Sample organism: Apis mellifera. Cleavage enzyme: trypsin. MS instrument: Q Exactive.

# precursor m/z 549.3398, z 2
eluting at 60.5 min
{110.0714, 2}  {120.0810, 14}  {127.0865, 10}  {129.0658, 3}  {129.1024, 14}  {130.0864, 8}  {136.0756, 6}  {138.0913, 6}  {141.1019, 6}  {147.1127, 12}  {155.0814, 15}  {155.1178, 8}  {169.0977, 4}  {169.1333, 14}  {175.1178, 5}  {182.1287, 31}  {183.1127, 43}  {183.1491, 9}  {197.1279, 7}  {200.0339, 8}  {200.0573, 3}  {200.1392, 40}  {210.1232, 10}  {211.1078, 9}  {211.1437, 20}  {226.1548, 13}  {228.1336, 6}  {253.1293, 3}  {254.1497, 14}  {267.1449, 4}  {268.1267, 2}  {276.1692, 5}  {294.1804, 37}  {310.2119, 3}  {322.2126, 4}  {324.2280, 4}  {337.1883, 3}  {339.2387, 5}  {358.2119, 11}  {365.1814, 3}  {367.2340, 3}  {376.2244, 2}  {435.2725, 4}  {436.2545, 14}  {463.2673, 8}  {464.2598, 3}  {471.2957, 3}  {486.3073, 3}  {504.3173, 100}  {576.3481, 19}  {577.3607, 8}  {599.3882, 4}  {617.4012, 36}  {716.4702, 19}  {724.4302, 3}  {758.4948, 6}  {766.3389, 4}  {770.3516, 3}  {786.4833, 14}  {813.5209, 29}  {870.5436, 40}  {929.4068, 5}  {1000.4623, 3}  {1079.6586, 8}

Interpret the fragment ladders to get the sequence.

The precursor's neutral mass is 1096.665 Da, given m/z 549.3398 and charge 2+.

With water plus a proton (19.018) as the starting point, the y ladder from the C-terminus reads:
y1 147.1127: +128.0949 = K
y2 294.1804: +147.0677 = F
y4 504.3173: +210.1369 = a gap that fits L/I + P (order open)
y5 617.4012: +113.0839 = L/I
y6 716.4702: +99.0690 = V
y7 813.5209: +97.0507 = P
y8 870.5436: +57.0227 = G
Spacing between the final y ion and MH+: 227.13 = a gap that fits A + R, or L/I + N, or Q + V (order open)

Combined: {227.13}GPVL{210.1369}FK. These steps give only the mass of each gap. L = Leu or Ile.

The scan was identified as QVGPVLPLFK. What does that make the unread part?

227.13: QV, 227.127 by calculation
210.1369: PL, 210.137 by calculation
Whole peptide: calculated 1096.664 Da, measured 1096.665.

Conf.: 0.99
Ions assigned:
F immonium	120.08
GP-CO internal	127.09
y1-H2O+	129.10
y1-NH3+	130.09
y1+	147.11
GP internal	155.08
PV-CO internal	169.13
LP-CO internal	183.15
PV internal	197.13
a2+	200.14
b2-H2O+	210.12
b2-NH3+	211.11
LP internal	211.14
b2+	228.13
VGP internal	254.15
b3-H2O+	267.14
b3-NH3+	268.13
y2-H2O+	276.17
y2+	294.18
PVL internal	310.21
LPL internal	324.23
PLF internal	358.21
b4-NH3+	365.18
GPVL internal	367.23
b5-H2O+	463.27
LPLF internal	471.30
y4-H2O+	486.31
y4+	504.32
b6-H2O+	576.35
y5+	617.40
y6+	716.47
b8-H2O+	786.48
y7+	813.52
y8+	870.54